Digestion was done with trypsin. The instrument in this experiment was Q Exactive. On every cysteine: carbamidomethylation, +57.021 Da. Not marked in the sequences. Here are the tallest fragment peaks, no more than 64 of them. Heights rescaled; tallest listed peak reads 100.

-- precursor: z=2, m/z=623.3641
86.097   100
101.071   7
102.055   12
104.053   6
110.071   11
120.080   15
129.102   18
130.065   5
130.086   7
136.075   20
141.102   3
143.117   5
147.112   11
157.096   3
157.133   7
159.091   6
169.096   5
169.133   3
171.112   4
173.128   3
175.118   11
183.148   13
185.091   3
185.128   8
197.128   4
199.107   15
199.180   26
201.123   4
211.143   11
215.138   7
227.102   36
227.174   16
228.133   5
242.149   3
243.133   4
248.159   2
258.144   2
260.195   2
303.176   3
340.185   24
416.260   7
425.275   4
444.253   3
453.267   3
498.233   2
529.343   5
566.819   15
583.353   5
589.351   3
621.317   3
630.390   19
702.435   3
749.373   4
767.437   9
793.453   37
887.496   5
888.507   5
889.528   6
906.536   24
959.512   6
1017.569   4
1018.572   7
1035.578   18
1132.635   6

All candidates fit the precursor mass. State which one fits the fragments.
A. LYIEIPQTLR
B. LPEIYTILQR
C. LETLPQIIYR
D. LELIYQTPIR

Chosen: B (LPEIYTILQR). The counts of b and y ions that match are 3 for A, 13 for B, 4 for C and 4 for D.

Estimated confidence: 0.99
Identified fragments: 86.097: imm. L/I, 101.071: imm. Q, 102.055: imm. E, 136.075: imm. Y, 175.118: y1, 183.148: a2, 197.128: int. TI-H2O, 199.107: int. PE-CO, 199.180: int. IL-CO, 211.143: b2, 215.138: int. TI, 227.102: int. PE, 227.174: int. IL, 242.149: int. LQ, 243.133: int. EI, 303.176: y2, 340.185: b3, 416.260: y3, 425.275: a4, 453.267: b4, 529.343: y4, 566.819: y9 2+, 630.390: y5, 793.453: y6, 906.536: y7, 1017.569: y8-H2O, 1035.578: y8, 1132.635: y9